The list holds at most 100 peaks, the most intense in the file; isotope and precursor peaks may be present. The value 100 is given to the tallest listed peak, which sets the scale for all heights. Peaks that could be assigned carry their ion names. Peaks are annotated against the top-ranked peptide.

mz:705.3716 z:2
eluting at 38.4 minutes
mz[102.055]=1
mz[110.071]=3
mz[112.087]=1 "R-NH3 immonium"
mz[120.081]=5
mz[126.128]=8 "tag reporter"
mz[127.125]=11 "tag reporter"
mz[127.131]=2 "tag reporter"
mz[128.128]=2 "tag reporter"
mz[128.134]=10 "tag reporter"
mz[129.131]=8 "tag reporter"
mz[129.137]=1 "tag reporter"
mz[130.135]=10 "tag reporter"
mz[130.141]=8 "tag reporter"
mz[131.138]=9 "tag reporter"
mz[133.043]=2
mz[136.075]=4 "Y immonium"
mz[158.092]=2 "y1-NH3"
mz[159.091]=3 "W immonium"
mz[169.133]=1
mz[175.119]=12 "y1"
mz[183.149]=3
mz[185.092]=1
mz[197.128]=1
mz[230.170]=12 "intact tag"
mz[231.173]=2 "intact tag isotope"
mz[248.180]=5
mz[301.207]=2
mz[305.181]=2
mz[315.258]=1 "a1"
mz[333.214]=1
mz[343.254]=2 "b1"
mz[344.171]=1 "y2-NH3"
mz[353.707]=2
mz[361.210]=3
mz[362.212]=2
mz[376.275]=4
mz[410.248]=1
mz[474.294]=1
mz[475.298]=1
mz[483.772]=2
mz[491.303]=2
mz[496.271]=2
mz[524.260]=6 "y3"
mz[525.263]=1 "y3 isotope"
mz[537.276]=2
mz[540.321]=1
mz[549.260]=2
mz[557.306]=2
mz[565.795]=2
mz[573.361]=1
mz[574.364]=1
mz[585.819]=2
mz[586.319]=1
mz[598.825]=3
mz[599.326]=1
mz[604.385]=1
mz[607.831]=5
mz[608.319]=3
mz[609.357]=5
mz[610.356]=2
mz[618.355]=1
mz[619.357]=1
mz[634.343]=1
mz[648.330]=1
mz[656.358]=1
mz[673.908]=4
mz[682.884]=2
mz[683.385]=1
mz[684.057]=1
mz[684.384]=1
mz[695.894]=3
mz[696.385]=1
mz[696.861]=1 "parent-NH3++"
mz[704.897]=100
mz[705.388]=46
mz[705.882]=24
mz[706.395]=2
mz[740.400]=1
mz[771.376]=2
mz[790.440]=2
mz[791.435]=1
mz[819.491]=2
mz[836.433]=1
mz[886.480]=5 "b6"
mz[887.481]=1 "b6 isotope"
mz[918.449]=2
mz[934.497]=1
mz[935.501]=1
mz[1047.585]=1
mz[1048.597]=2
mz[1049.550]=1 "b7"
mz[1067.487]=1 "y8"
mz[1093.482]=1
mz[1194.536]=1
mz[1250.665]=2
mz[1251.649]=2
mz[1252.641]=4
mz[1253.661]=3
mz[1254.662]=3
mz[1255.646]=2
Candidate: (+229.16)-LNINSDYWR, probable, 95%
Theoretical neutral mass: 1408.7302 Da; Precursor mass error: -1.1 ppm; Explained intensity: 29%; Bonds covered: 4 of 8; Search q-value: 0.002

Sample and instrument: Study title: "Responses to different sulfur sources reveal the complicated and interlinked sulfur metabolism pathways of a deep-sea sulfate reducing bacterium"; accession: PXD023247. The sample was sourced from Oceanidesulfovibrio marinus. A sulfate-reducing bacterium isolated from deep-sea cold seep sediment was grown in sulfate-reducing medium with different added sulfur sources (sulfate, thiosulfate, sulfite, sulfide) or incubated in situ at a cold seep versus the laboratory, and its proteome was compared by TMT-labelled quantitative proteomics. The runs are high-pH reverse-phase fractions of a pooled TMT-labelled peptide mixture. The sample: run type: fraction series; strain: CS1; material: cells. The proteins underwent trypsin digestion. Acquisition: HCD on Q Exactive Plus.